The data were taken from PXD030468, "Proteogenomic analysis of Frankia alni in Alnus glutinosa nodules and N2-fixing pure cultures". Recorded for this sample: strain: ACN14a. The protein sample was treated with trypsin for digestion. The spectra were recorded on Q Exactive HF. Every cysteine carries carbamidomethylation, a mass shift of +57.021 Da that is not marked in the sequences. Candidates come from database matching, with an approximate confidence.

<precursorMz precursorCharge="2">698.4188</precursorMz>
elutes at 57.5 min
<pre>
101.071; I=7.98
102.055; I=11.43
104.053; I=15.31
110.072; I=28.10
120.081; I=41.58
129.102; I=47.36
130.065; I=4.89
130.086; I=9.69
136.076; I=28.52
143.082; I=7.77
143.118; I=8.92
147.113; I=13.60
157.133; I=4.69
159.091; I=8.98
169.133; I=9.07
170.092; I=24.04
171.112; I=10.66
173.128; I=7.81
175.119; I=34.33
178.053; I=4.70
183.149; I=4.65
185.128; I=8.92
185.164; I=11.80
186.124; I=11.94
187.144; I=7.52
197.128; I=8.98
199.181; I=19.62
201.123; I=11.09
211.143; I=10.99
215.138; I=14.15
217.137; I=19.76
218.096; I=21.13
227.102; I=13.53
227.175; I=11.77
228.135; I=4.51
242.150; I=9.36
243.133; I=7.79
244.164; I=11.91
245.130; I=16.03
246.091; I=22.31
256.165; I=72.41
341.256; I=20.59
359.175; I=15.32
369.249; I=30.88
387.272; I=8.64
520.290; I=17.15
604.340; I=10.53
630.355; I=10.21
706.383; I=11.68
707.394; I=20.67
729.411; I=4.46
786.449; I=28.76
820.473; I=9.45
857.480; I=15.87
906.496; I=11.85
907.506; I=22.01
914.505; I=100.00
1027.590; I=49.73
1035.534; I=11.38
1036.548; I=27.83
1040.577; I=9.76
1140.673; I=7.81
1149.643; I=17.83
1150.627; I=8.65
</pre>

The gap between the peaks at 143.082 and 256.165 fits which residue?
It works out to 113.083, which fits leucine or isoleucine (L/I) (residue mass 113.084).

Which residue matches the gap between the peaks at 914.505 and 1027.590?
A residue mass of 113.084, that of leucine or isoleucine (L/I), matches the observed gap of 113.085.

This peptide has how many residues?
14 amino acid residues.

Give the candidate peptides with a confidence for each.
* AALILGAGVQDLVR (0.99)

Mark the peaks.
101.071: imm Q | 143.082: b2 | 175.119: y1 | 228.135: int(AGV) | 242.150: int(LGA) | 256.165: b3 | 341.256: a4 | 369.249: b4 | 387.272: y3 | 630.355: y5 | 786.449: y7 | 857.480: y8 | 914.505: y9 | 1027.590: y10 | 1140.673: y11

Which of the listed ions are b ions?
b2, b3 and b4.

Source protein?
Geranylgeranyl pyrophosphate synthetase (GGPP synthetase) (GGPPSASE) (Geranylgeranyl diphosphate synthase) (fppS, Q0RQT4), residues 144 to 157.